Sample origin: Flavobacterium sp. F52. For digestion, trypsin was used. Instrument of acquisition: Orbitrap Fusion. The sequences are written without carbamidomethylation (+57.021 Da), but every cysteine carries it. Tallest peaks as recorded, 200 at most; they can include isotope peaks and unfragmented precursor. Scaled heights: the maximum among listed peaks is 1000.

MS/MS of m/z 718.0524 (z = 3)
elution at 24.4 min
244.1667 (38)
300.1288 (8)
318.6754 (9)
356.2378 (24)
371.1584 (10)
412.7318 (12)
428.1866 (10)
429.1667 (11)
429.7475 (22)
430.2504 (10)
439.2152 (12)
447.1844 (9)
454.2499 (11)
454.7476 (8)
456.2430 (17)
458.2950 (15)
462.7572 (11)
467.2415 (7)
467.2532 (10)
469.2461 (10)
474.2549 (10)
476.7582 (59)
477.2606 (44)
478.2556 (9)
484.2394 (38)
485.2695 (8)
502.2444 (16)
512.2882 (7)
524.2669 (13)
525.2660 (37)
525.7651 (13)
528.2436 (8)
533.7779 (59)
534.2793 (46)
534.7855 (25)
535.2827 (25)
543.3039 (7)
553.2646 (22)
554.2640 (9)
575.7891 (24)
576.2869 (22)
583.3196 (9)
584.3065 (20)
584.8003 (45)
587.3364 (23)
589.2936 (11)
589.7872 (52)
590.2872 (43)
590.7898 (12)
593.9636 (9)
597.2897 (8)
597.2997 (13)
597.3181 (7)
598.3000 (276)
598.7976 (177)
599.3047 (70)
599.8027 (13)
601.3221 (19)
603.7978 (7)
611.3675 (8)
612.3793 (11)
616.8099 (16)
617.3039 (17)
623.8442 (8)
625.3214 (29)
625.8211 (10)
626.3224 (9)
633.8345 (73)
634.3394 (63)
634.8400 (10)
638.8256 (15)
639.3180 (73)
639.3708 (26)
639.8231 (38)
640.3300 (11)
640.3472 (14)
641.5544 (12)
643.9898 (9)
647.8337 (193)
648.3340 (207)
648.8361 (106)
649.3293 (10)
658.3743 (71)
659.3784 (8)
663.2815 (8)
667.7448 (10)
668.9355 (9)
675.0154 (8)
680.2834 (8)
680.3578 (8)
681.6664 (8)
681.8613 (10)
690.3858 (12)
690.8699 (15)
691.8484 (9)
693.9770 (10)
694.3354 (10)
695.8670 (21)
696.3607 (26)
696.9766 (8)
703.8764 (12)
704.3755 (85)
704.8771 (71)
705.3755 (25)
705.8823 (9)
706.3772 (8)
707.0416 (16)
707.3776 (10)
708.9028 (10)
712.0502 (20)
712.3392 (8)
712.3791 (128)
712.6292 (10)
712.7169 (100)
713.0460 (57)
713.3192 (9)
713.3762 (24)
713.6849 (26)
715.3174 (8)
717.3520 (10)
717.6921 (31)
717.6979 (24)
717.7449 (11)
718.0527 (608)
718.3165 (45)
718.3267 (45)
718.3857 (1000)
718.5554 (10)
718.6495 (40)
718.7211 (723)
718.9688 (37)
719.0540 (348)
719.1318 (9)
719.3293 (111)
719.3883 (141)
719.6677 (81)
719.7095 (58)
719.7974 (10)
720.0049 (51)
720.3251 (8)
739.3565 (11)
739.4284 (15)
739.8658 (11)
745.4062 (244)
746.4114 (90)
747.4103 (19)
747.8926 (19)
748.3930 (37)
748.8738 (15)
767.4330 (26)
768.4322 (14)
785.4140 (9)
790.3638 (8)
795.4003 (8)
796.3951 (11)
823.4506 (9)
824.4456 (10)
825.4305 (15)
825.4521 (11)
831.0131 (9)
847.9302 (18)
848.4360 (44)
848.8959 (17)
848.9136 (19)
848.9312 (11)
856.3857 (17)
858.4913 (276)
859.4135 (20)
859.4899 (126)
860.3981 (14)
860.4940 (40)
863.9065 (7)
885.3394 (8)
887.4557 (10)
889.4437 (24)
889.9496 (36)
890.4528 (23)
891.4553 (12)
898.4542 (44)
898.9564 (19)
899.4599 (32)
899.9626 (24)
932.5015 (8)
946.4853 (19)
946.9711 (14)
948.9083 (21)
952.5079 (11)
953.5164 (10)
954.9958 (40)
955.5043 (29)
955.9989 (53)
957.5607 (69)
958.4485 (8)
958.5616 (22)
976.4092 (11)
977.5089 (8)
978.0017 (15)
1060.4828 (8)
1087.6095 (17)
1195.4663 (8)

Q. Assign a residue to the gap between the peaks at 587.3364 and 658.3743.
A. A difference of 71.0379 is observed; it matches alanine (A), residue mass 71.0371.

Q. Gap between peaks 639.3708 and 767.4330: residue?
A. Difference 128.0622, in line with glutamine (Q) (residue mass 128.0586).

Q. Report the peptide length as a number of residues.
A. The peptide is 19 residues long.

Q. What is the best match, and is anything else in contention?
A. AKRPWQGQNEVISAETLPK
Match confidence: near certain

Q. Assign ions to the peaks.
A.
- y2, 244.1667
- internal GQN, 300.1288
- b3, 356.2378
- b7^2, 412.7318
- internal QGQN, 428.1866
- y8^2, 429.7475
- y8^2 iso1, 430.2504
- internal NEVI, 456.2430
- y4, 458.2950
- b8^2, 476.7582
- b8^2 iso1, 477.2606
- b9-17^2, 525.2660
- b9-17^2 iso1, 525.7651
- b9^2, 533.7779
- b9^2 iso1, 534.2793
- b9^2 iso2, 534.7855
- b9^2 iso3, 535.2827
- y5, 587.3364
- b10-18^2, 589.2936
- b10-17^2, 589.7872
- b10-17^2 iso1, 590.2872
- b10-17^2 iso2, 590.7898
- b10^2, 598.3000
- b10^2 iso1, 598.7976
- b10^2 iso2, 599.3047
- b10^2 iso3, 599.8027
- b11-18^2, 638.8256
- b11-17^2, 639.3180
- b5, 639.3708
- b11-17^2 iso1, 639.8231
- b11-17^2 iso2, 640.3300
- b11^2, 647.8337
- b11^2 iso1, 648.3340
- b11^2 iso2, 648.8361
- y6, 658.3743
- y6 iso1, 659.3784
- b12-17^2, 695.8670
- b12^2, 704.3755
- b12^2 iso1, 704.8771
- b12^2 iso2, 705.3755
- b12^2 iso3, 705.8823
- prec-18^3, 712.0502
- prec-17^3, 712.3791
- prec-17^3 iso1, 712.7169
- prec-17^3 iso2, 713.0460
- prec-17^3 iso3, 713.3762
- prec^3, 718.0527
- prec^3 iso1, 718.3857
- prec^3 iso2, 718.7211
- prec^3 iso3, 719.0540
- a6, 739.4284
- y7, 745.4062
- y7 iso1, 746.4114
- y7 iso2, 747.4103
- b13^2, 747.8926
- y14-18^2, 748.3930
- y14-17^2, 748.8738
- b6, 767.4330
- b6 iso1, 768.4322
- b7, 824.4456
- b7 iso1, 825.4521
- b15^2, 847.9302
- y8, 858.4913
- y8 iso1, 859.4899
- y8 iso2, 860.4940
- b16-18^2, 889.4437
- b16-17^2, 889.9496
- b16-17^2 iso1, 890.4528
- b16^2, 898.4542
- b16^2 iso1, 898.9564
- b16^2 iso2, 899.4599
- b16^2 iso3, 899.9626
- b17-17^2, 946.4853
- b8, 952.5079
- b8 iso1, 953.5164
- b17^2, 954.9958
- b17^2 iso1, 955.5043
- b17^2 iso2, 955.9989
- y9, 957.5607
- y9 iso1, 958.5616

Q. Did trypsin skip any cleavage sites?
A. Missed cleavages: 1; C-terminal to K2.